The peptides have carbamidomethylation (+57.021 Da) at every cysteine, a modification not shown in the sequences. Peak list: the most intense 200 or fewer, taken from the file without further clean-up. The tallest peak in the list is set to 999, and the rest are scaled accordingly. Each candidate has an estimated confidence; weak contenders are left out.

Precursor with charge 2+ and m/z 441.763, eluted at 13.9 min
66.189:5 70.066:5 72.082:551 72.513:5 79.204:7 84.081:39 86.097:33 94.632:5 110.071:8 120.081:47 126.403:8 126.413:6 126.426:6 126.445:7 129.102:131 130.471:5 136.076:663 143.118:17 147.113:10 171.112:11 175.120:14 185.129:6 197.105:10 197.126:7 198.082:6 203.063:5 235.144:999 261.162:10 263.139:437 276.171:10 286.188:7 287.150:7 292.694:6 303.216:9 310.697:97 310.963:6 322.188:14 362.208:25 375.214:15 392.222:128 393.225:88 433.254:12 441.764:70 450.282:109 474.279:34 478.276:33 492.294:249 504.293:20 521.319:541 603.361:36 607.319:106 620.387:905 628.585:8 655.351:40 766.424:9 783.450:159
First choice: VYVAFRK, almost certain
Modified residues: none
Molecular formula: C43H67N11O9
Intensity explained: 86%
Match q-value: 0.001
Protein's organism: Sordaria macrospora
Interpreted peaks:
  72.082 imm. V
  84.081 imm. K-NH3
  120.081 imm. F
  129.102 y1-H2O
  136.076 imm. Y
  143.118 internal VA-CO
  147.113 y1
  171.112 internal VA
  235.144 a2
  261.162 y4++
  263.139 b2
  286.188 y2-NH3
  303.216 y2
  310.697 y5++
  362.208 b3
  375.214 internal AFR
  433.254 prec-NH3++
  441.764 prec++
  450.282 y3
  474.279 internal VAFR
  504.293 y4-NH3
  521.319 y4
  603.361 y5-NH3
  620.387 y5
  766.424 y6-NH3
  783.450 y6

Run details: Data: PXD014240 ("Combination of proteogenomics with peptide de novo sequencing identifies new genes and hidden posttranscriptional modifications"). The sample was obtained from Sordaria macrospora. The sample: strain: R19027 (wild type); genotype: wild type; genome: PRJNA391581; material: mycelium; time: 7 days; medium: BMM liquid medium; method: trypsin digestion, pH 8. Proteins were subjected to digestion with trypsin.